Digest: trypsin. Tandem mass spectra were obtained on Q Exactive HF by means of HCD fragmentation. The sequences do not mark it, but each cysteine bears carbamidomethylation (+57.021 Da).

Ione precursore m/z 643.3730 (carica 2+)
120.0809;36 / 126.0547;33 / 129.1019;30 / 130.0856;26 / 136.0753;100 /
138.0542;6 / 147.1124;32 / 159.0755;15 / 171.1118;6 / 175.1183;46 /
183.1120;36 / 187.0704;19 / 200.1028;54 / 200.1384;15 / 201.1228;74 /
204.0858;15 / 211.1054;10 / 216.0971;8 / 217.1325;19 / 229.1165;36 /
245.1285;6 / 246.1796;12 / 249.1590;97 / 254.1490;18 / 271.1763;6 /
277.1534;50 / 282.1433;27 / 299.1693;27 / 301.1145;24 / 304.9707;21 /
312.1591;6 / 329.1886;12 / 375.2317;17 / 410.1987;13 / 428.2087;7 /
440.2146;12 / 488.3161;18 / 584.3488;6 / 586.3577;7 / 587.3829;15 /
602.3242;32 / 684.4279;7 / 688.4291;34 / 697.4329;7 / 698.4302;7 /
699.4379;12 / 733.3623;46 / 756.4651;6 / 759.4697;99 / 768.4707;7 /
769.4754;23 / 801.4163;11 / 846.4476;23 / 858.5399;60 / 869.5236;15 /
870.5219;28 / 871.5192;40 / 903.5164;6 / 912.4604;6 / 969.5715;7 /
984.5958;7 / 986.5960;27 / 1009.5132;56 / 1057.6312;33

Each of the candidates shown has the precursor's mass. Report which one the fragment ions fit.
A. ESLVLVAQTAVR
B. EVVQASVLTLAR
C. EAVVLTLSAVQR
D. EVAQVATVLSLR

D - EVAQVATVLSLR. In terms of matched b and y ions, the counts are 1 for A, 4 for B, 2 for C and 11 for D.

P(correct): 0.99
Peak annotations: [(759.4697, "y7"), (201.1228, "a2"), (858.5399, "y8"), (175.1183, "y1"), (229.1165, "b2"), (688.4291, "y6"), (1057.6312, "y10"), (299.1693, "internal VAQ"), (282.1433, "b3-18"), (986.5960, "y9"), (488.3161, "y4"), (375.2317, "y3"), (587.3829, "y5"), (410.1987, "b4-18"), (211.1054, "b2-18"), (428.2087, "b4"), (969.5715, "y9-17"), (271.1763, "y2-17")]
Further peaks fit a co-eluting peptide: DANLTALAAIGPR (2+), giving b2 187.0704, b3 301.1145, y3 329.1886, y6 584.3488, y7 697.4329, y8 768.4707